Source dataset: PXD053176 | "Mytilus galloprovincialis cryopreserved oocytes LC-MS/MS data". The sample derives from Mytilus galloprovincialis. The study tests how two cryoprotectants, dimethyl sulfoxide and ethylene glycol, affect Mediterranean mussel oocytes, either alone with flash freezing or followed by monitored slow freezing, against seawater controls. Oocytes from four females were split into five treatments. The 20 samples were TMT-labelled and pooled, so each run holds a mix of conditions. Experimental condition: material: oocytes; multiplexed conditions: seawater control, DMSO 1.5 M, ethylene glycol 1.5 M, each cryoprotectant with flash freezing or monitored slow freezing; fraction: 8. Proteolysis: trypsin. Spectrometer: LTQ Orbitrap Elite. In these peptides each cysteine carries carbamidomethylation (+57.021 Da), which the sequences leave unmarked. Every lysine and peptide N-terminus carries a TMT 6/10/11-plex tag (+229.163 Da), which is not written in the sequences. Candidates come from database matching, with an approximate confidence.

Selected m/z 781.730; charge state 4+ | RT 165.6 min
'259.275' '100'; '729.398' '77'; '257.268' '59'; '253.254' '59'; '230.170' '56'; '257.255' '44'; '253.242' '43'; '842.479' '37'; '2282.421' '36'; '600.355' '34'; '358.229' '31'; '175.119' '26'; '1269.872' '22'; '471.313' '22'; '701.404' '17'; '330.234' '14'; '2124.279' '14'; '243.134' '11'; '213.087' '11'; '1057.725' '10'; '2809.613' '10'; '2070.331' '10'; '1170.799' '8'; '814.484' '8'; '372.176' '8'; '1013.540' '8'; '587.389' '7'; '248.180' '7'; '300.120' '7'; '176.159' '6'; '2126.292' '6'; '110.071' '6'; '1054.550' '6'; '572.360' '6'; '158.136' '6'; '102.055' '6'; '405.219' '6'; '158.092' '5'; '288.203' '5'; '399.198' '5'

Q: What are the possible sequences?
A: QLEEIPDSLQKDVILKSIVLR
Match confidence: 99%
Next best: none close

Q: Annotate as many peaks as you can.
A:
m/z 729.398: b4
m/z 230.170: whole tag
m/z 842.479: b5
m/z 2282.421: y16
m/z 600.355: b3
m/z 358.229: b1
m/z 175.119: y1
m/z 1269.872: y9
m/z 471.313: b2
m/z 701.404: a4
m/z 330.234: a1
m/z 243.134: internal LE
m/z 213.087: internal PD
m/z 1057.725: y7
m/z 2070.331: y14
m/z 1170.799: y8
m/z 814.484: a5
m/z 372.176: internal LEE
m/z 587.389: y5
m/z 300.120: internal PDS
m/z 1054.550: b7
m/z 572.360: a3
m/z 102.055: immonium E
m/z 158.092: y1-NH3
m/z 288.203: y2